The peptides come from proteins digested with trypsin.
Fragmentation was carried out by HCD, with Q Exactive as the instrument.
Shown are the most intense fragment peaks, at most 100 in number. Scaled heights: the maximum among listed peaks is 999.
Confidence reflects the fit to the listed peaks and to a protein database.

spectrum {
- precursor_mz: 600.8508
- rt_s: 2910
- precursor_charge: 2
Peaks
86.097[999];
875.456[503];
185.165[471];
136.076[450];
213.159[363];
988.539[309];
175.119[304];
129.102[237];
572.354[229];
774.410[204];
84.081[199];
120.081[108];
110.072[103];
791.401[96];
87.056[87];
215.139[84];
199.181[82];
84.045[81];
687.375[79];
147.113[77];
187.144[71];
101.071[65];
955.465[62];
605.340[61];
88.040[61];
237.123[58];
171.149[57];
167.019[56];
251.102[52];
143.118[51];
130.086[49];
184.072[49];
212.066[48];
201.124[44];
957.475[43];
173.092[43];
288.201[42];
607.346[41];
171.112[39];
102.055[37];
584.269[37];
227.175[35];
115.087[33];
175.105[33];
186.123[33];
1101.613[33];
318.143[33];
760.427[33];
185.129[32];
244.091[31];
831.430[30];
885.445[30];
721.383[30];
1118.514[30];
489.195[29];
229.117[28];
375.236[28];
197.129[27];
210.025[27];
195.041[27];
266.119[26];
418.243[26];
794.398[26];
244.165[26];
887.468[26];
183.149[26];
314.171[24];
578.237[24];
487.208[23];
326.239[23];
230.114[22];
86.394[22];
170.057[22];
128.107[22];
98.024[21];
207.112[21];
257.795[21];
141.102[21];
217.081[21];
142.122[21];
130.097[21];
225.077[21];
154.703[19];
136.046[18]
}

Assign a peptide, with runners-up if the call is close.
{"VLITSDANVIR": "99%"}

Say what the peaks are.
86.097 [immonium L/I], 87.056 [immonium N], 88.040 [immonium D], 175.119 [y1], 185.165 [a2], 187.144 [internal IT-CO], 197.129 [internal IT-H2O], 199.181 [internal LI-CO], 213.159 [b2], 215.139 [internal IT], 227.175 [internal LI], 288.201 [y2], 326.239 [b3], 572.354 [y5], 687.375 [y6], 774.410 [y7], 875.456 [y8], 988.539 [y9], 1101.613 [y10]

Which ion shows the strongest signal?
The ion immonium L/I gives the peak at m/z 86.097; it corresponds to the immonium ion of leucine or isoleucine.

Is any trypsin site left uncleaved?
There are none.

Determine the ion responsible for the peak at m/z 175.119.
You are looking at y1 at m/z 175.119, which corresponds to the last residue (R), charge 1+.